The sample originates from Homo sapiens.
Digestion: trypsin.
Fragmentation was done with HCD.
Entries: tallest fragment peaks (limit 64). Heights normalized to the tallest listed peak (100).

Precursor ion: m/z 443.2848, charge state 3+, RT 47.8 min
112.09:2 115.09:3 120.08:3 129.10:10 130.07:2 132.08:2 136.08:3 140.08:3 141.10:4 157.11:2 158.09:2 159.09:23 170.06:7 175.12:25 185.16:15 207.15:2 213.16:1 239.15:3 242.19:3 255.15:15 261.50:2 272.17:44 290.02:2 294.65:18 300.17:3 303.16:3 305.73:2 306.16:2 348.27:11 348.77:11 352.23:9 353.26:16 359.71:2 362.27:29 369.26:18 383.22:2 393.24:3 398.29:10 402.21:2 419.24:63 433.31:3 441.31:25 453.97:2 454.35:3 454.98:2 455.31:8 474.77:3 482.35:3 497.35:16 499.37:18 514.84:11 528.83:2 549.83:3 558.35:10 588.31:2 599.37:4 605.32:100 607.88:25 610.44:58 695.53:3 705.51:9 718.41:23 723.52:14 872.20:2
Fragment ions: 175.12 [y1] | 272.17 [y2] | 419.24 [y3] | 605.32 [y4] | 303.16 [y4++] | 718.41 [y5] | 359.71 [y5++] | 558.35 [y8++] | 607.88 [y9++] | 213.16 [b2] | 369.26 [b3] | 610.44 [b5] | 305.73 [b5++] | 723.52 [b6] | 362.27 [b6++] | 455.31 [b7++] | 157.11 [y1-H2O] | 158.09 [y1-NH3] | 255.15 [y2-NH3] | 402.21 [y3-NH3] | 294.65 [y4-NH3++] | 549.83 [y8-NH3++] | 599.37 [y9-NH3++] | 352.23 [b3-NH3] | 705.51 [b6-H2O] | 353.26 [b6-H2O++] | 185.16 [a2] | 695.53 [a6] | 242.19 [int LK] | 300.17 [int LW] | 398.29 [int RLK] | 497.35 [int VRLK] | 112.09 [imm. R-NH3] | 120.08 [imm. F] | 159.09 [imm. W]
Putative IDs:
1) LVRLKLWFPR [almost certain, 99%]
PTMs: none | Precursor mass error: +2.8 ppm | Explained intensity: 80% | Bond coverage: 8 of 9 | Observed mass: 1326.833 Da | Residues the ladder does not order: L4-K5